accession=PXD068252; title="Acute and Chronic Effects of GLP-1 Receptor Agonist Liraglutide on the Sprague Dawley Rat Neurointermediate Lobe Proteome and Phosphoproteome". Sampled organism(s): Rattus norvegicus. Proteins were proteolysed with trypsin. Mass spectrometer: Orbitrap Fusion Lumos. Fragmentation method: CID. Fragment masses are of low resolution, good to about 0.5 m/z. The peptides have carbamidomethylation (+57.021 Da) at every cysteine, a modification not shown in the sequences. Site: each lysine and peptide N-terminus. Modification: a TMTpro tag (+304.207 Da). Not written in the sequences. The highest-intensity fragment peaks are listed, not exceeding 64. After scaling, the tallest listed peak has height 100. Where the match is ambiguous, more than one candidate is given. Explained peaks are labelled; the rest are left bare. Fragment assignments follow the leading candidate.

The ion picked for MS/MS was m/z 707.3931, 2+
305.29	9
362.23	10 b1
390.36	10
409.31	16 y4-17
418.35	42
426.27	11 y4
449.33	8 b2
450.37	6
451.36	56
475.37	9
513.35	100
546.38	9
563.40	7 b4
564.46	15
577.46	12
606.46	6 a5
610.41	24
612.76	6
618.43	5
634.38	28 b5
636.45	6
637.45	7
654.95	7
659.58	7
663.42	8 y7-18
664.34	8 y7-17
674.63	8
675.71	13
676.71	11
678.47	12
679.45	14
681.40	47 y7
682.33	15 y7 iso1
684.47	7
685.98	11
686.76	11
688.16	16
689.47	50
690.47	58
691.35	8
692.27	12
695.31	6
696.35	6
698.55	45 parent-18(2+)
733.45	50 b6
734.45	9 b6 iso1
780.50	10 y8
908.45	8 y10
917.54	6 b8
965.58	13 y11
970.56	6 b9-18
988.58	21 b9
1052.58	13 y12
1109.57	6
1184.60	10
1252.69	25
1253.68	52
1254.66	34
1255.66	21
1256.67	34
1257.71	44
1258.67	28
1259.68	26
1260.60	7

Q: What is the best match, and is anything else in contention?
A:
* GSGGAVPSAPGPR, 99%

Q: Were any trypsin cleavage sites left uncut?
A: None were missed.